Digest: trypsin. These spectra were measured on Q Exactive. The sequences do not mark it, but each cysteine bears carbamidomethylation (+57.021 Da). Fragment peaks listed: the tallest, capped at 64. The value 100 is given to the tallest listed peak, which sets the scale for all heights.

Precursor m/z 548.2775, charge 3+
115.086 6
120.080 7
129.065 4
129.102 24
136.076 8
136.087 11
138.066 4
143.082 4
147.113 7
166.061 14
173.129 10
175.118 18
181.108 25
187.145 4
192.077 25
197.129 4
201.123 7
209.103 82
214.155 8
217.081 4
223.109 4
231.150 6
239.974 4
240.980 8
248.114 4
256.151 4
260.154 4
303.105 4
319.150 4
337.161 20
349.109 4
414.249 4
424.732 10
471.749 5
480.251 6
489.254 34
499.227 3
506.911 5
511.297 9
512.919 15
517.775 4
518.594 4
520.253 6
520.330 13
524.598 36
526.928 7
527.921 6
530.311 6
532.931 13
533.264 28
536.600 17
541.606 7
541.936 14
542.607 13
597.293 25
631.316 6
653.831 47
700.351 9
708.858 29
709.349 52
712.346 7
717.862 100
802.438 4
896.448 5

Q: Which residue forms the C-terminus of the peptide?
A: R (arginine).

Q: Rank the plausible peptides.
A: AHQITDESLESTRR - 99%

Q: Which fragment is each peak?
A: 175.118 -> y1+, 260.154 -> y4++, 424.732 -> y7++, 489.254 -> y8++, 597.293 -> y10++, 653.831 -> y11++, 717.862 -> y12++, 524.598 -> y13+++, 209.103 -> b2+, 337.161 -> b3+, 631.316 -> y5-NH3+, 480.251 -> y8-H2O++, 708.858 -> y12-H2O++, 709.349 -> y12-NH3++, 319.150 -> b3-H2O+, 181.108 -> a2+, 173.129 -> int(SL-CO), 201.123 -> int(SL), 217.081 -> int(TD)